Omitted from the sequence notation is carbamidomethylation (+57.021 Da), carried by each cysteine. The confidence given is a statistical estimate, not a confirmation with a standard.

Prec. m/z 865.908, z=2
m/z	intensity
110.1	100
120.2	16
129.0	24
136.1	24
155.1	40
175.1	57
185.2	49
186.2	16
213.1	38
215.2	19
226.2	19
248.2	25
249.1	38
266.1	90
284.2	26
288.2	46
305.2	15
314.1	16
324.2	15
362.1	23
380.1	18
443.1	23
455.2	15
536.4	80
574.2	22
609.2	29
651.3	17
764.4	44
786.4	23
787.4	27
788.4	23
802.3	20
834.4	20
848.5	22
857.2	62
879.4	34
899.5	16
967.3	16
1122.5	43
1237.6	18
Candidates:
  HQNNDGSVDIDTLFR, confident
Theoretical neutral mass: 1729.8020 Da; Share of listed intensity explained: 49%; Backbone bonds with an ion: 9 of 14; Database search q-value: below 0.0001
Peak annotations:
175.1 → y1
536.4 → y4
651.3 → y5
764.4 → y6
879.4 → y7
1122.5 → y10
1237.6 → y11
266.1 → b2
380.1 → b3
609.2 → b5
967.3 → b9
305.2 → y2-NH3
248.2 → b2-H2O
249.1 → b2-NH3
362.1 → b3-H2O
857.2 → prec-H2O++
120.2 → immonium F

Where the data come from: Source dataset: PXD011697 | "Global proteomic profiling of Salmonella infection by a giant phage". Species of origin: Salmonella phage SPN3US. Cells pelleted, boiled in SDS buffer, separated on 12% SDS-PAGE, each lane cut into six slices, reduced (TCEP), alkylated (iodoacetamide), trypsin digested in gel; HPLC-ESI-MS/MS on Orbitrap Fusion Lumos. Conditions of this sample: material: cells; medium: M9CA medium with glucose. Proteolysis was carried out with trypsin. Run on Orbitrap Fusion Lumos. Fragment masses are of low resolution, good to about 0.5 m/z.